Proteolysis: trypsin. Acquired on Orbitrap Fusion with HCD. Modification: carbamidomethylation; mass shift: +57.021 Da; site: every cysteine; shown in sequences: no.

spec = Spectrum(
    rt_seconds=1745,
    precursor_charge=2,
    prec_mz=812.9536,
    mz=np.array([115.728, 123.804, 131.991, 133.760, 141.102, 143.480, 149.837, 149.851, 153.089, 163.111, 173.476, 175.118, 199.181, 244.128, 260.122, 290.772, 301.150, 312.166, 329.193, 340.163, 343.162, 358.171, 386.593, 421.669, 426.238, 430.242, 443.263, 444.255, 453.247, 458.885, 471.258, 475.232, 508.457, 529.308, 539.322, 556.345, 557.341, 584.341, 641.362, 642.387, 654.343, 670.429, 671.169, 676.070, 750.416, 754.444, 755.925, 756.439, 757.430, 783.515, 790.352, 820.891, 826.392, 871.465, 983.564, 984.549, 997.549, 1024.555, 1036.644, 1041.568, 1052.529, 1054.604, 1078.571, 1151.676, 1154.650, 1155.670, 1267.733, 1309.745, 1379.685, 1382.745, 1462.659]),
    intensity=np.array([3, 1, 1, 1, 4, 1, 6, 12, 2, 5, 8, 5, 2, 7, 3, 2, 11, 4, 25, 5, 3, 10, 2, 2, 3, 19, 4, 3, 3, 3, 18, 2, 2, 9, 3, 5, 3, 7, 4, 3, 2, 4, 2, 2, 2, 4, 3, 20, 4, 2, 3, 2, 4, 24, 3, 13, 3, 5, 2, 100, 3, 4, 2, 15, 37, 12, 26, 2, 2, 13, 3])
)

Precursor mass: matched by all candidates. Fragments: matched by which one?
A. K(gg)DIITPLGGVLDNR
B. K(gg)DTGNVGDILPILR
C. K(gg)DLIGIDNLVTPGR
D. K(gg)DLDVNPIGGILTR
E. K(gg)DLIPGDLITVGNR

K(gg)DLIGIDNLVTPGR, choice C.

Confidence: 99%
What each peak is:
y(10) 1041.568
y(11) 1154.650
y(12) 1267.733
y(3) 329.193
y(8) 871.465
y(7) 756.439
y(4) 430.242
b(3) 471.258
y(13) 1382.745
y(9) 984.549
b(2) 358.171
y(5) 529.308
b(4) 584.341
a(4) 556.345
y(1) 175.118
y(10)-17 1024.555
b(2)-18 340.163
a(3) 443.263
y(3)-17 312.166
b(6) 754.444
b(5) 641.362
y(6) 642.387
internal-IDN 343.162
b(7)-18^2 426.238
b(3)-18 453.247